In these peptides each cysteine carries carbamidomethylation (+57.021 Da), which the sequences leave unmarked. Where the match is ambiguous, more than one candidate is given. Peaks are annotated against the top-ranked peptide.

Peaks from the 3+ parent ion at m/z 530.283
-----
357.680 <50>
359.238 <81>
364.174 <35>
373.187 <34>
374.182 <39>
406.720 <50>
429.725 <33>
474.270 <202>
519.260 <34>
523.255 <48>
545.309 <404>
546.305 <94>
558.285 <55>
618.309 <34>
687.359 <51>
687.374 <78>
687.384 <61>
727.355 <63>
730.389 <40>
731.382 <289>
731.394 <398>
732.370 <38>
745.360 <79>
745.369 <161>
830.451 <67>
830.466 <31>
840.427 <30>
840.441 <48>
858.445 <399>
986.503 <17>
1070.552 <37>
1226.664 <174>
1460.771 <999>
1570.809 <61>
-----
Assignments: 359.24 y3+, 474.27 y4+, 545.31 y5+, 731.38 y6+, 1070.55 y9+, 1226.66 y10+, 687.37 y11++, 1460.77 y12+, 519.26 b5+, 745.36 b7+, 373.19 b7++, 858.45 b8+, 429.73 b8++, 558.29 b10++, 357.68 y6-NH3++, 727.36 b7-H2O+, 364.17 b7-H2O++, 840.44 b8-H2O+, 830.45 a8+
Candidates, best first:
1. GASFRPEIWADALR | 0.99
Mods: none; Molecular formula: C72H109N21O20; Monoisotopic mass: 1587.8158 Da; Explained intensity: 73%; Precursor neutral mass: 1587.827 Da

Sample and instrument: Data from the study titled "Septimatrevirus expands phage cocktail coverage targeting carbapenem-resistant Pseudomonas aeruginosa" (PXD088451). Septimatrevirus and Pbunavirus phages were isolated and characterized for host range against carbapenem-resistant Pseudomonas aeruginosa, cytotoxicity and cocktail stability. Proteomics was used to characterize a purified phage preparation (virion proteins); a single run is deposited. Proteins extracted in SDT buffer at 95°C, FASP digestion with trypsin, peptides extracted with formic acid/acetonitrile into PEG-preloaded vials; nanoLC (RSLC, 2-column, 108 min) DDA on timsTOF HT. The protein sample was treated with trypsin for digestion. The data come from timsTOF HT.